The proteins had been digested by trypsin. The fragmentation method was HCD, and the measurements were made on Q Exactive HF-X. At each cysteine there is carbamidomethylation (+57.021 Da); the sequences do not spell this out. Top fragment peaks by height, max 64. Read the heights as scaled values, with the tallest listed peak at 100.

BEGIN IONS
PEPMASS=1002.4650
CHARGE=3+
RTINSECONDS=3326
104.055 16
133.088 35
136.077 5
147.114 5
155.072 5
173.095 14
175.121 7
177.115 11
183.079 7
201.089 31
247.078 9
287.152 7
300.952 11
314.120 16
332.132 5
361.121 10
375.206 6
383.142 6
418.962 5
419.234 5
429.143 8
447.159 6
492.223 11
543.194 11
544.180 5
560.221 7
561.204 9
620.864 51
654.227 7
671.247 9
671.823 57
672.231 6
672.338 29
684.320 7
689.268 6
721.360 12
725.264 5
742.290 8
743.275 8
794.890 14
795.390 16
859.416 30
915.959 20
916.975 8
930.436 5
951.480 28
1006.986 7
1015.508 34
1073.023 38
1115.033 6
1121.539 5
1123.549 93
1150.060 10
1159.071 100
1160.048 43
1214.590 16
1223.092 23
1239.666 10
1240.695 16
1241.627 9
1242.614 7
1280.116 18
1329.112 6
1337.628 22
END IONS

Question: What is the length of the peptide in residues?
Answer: The peptide has 25 residues.

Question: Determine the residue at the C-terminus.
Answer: R (arginine).

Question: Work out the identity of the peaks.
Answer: y1 175.121 | y5 684.320 | y10 2+ 671.823 | y11 2+ 721.360 | y12 2+ 794.890 | y13 2+ 859.416 | y14 2+ 915.959 | y15 2+ 951.480 | y16 2+ 1015.508 | y17 2+ 1073.023 | y18 2+ 1123.549 | y19 2+ 1159.071 | y20 2+ 1223.092 | y21 2+ 1280.116 | y22 2+ 1337.628 | b2 201.089 | b3 332.132 | b4 447.159 | b5 561.204 | b6 689.268 | y16-NH3 2+ 1006.986 | y18-NH3 2+ 1115.033 | y19-H2O 2+ 1150.060 | y20-NH3 2+ 1214.590 | y22-NH3 2+ 1329.112 | b2-H2O 183.079 | b3-H2O 314.120 | b5-H2O 543.194 | b5-NH3 544.180 | b6-H2O 671.247 | b6-NH3 672.231 | b7-H2O 742.290 | b7-NH3 743.275 | a2 173.095 | int(MD) 247.078 | int(MDN) 361.121 | Imm-M 104.055 | Imm-Y 136.077 | y12 2+ 13C 795.390

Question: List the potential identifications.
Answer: EAMDNQATDQAIEFVPERFETNYMR
Certainty: 99%